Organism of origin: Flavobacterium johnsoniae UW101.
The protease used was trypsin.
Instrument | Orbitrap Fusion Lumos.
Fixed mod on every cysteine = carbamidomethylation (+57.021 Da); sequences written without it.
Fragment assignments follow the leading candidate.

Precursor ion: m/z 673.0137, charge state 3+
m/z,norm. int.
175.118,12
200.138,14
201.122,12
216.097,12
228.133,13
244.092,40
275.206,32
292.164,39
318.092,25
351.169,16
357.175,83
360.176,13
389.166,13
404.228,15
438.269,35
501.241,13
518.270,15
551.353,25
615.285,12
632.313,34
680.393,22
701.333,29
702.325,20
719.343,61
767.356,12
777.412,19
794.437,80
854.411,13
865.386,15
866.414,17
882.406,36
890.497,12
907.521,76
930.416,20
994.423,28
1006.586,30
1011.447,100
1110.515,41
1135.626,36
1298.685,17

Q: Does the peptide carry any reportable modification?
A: No, there is none to report.

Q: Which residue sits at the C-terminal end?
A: The residue is lysine (K).

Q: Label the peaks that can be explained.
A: b2 200.138; NE-CO internal 216.097; LN internal 228.133; NE internal 244.092; y2 275.206; YK internal 292.164; b7-H2O²⁺ 351.169; LNE internal 357.175; b7²⁺ 360.176; b4 404.228; y3 438.269; b5-NH3 501.241; b5 518.270; y4 551.353; b6-NH3 615.285; b6 632.313; y5 680.393; b7-H2O 701.333; b7 719.343; y6-NH3 777.412; y6 794.437; a8 854.411; b8-NH3 865.386; b8 882.406; y7-NH3 890.497; y7 907.521; b9-NH3 994.423; y8 1006.586; b9 1011.447; b10 1110.515; y9 1135.626; y10 1298.685

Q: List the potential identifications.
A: KAGFNNSYEVLNELYKK [0.99]

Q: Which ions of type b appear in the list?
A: b2, b4, b5, b6, b7, b8, b9 and b10.